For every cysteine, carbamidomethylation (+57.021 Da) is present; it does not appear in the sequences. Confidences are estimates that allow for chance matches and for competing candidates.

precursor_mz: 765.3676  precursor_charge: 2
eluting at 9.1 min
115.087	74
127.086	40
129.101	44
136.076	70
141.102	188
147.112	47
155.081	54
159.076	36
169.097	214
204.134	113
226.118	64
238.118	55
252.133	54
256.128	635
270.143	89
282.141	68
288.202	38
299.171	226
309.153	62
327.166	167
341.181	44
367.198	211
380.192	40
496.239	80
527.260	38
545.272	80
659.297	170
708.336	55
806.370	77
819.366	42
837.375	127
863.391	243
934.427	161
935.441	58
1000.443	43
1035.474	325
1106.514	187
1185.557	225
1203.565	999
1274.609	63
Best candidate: TGPAPATAGFYEYGK
ID confidence: very high
Other candidates: none close
Calculated mass: 1528.7198 Da
Mass error: +0.5 ppm
Cleavages seen: 13 of 14
Order not shown by the fragments: T1-G2
Fragment ions:
115.087	74 <?>
127.086	40 <int. GP-28>
129.101	44 <y1-18>
136.076	70 <Y immonium>
141.102	188 <int. PA-28>
147.112	47 <y1>
155.081	54 <int. GP>
159.076	36 <b2>
169.097	214 <int. PA>
204.134	113 <y2>
226.118	64 <int. GPA>
238.118	55 <b3-18>
252.133	54 <int. PAT-18>
256.128	635 <b3>
270.143	89 <int. PAT>
282.141	68 <?>
288.202	38 <?>
299.171	226 <a4>
309.153	62 <b4-18>
327.166	167 <b4>
341.181	44 <int. APAT>
367.198	211 <y3>
380.192	40 <?>
496.239	80 <y4>
527.260	38 <?>
545.272	80 <int. PATAGF>
659.297	170 <y5>
708.336	55 <?>
806.370	77 <y6>
819.366	42 <?>
837.375	127 <?>
863.391	243 <y7>
934.427	161 <y8>
935.441	58 <?>
1000.443	43 <?>
1035.474	325 <y9>
1106.514	187 <y10>
1185.557	225 <y11-18>
1203.565	999 <y11>
1274.609	63 <y12>

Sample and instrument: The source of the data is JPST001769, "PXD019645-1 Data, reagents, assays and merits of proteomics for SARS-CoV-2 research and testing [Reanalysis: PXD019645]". Enzyme: trypsin. Measured on Orbitrap Fusion Lumos.